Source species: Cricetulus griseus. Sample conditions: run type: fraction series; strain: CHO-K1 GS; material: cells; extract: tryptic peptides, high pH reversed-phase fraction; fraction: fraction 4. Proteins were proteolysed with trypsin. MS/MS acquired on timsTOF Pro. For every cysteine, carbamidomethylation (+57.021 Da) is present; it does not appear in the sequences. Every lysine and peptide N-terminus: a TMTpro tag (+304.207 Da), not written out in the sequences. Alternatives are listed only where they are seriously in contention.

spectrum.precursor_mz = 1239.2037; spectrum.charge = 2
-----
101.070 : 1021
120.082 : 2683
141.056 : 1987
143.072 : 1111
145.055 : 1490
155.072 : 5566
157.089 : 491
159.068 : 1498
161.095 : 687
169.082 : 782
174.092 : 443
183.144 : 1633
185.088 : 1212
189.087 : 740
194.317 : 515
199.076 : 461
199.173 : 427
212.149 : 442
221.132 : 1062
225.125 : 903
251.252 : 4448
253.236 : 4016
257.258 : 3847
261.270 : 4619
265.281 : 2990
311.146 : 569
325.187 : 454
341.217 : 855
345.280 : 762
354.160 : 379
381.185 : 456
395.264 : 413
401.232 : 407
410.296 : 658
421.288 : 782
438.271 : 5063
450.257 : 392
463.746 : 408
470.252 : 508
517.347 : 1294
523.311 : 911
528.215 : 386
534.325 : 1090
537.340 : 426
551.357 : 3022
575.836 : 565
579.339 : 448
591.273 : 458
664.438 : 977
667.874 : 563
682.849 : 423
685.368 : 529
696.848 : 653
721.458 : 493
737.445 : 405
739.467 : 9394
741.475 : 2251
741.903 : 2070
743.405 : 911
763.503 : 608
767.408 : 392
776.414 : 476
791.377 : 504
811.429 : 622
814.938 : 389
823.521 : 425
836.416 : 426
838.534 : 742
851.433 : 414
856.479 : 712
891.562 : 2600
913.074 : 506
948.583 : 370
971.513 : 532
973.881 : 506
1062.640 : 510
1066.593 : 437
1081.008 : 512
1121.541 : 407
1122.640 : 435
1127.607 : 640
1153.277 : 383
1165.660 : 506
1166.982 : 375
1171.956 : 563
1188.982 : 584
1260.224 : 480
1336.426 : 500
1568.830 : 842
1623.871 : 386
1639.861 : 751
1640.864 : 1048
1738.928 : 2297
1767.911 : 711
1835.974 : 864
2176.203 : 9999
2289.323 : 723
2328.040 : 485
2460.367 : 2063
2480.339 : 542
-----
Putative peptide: VIFVQGGGSGQFSAVPLNLIGL (almost certain)
Chemical formula: C109[13C]7H186N26[15N]2O31; Calculated monoisotopic mass: 2476.4014 Da; Precursor error: -3.5 ppm; Explained intensity: 37%; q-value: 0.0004; Neutral mass: 2476.393 Da; Cleavage: one end was not made by the enzyme; Residues the ladder does not order: V1-F3, S9-S13, L17-L19, G21-L22
Fragment assignments: {"y7+": 739.467, "y8+": 838.534, "b3+": 664.438, "b4+": 763.503, "b5+": 891.562, "b6+": 948.583, "b8+": 1062.640, "b13+": 1568.830, "b14+": 1639.861, "b15+": 1738.928, "b16+": 1835.974, "b19+": 2176.203, "b20+": 2289.323, "PLN internal": 325.187, "LNL internal": 341.217, "PLNL internal": 438.271, "PLNLI internal": 551.357, "Imm-Q": 101.070, "Imm-F": 120.082, "b14+ isotope": 1640.864}